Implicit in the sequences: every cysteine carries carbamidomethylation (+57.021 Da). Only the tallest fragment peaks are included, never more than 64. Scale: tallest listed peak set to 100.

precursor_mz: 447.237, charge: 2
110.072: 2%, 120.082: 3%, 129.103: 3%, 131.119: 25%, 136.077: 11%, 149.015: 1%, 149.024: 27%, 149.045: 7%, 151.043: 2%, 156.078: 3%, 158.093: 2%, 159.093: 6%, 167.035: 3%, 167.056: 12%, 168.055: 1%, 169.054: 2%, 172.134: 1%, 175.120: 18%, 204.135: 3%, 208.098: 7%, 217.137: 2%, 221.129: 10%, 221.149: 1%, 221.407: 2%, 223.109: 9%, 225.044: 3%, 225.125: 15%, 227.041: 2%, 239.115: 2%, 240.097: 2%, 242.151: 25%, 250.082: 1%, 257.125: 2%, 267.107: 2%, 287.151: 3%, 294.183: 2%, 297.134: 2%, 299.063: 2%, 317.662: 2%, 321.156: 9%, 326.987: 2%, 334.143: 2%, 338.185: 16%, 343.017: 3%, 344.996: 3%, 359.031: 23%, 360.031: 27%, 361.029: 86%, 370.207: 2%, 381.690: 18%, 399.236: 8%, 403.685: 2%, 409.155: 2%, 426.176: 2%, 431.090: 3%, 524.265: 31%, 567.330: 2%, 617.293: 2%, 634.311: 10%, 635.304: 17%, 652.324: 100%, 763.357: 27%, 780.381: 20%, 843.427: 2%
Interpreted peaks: Y immonium (136.077), y1-NH3 (158.093), W immonium (159.093), y1 (175.120), b2-NH3 (225.125), b2 (242.151), int(QQ) (257.125), y2-NH3 (321.156), y2 (338.185), b3 (370.207), y3 (524.265), y4-H2O (634.311), y4-NH3 (635.304), y4 (652.324), y5-NH3 (763.357), y5 (780.381)
Top candidate: LQQWYR
Reliability: confident, 99%
Modifications: none
Monoisotopic mass: 892.4555 Da
Intensity explained: 48%
Source protein: Glucose-6-phosphate isomerase (GPI, P06744)
Residues: 13-18
Stretches of unproven order: none

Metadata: Sample: Homo sapiens. Digestion of the proteins employed trypsin. Fragmentation was carried out by HCD.